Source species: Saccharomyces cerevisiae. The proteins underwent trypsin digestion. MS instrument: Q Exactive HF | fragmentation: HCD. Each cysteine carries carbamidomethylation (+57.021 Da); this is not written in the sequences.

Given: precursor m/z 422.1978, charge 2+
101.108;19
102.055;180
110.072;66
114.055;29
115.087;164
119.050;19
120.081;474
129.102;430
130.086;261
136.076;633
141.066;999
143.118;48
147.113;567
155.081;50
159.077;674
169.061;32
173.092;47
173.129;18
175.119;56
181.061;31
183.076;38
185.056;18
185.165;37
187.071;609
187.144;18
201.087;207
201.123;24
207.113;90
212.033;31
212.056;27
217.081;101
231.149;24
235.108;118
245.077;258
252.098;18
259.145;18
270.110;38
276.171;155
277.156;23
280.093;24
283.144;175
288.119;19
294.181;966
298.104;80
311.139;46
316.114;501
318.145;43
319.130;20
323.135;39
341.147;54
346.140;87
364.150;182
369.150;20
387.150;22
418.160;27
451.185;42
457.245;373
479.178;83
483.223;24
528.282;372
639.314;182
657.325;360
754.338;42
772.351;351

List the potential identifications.
ADEAYFK (confidence 99%)

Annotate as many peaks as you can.
101.108 is Imm-K | 102.055 is Imm-E | 120.081 is Imm-F | 129.102 is y1-18 | 130.086 is y1-17 | 136.076 is Imm-Y | 147.113 is y1 | 159.077 is a2 | 169.061 is b2-18 | 173.092 is EA-28 internal | 183.076 is EA-18 internal | 187.071 is b2 | 201.087 is EA internal | 207.113 is AY-28 internal | 217.081 is DE-28 internal | 235.108 is AY internal | 245.077 is DE internal | 276.171 is y2-18 | 277.156 is y2-17 | 283.144 is YF-28 internal | 288.119 is a3 | 294.181 is y2 | 298.104 is b3-18 | 311.139 is YF internal | 316.114 is b3 | 346.140 is EAY-18 internal | 364.150 is EAY internal | 387.150 is b4 | 457.245 is y3 | 479.178 is DEAY internal | 528.282 is y4 | 639.314 is y5-18 | 657.325 is y5 | 754.338 is y6-18 | 772.351 is y6

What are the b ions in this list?
b2, b3 and b4.

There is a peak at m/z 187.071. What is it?
Ion b2 is the peak at m/z 187.071: the first 2 residues (AD), charge 1+.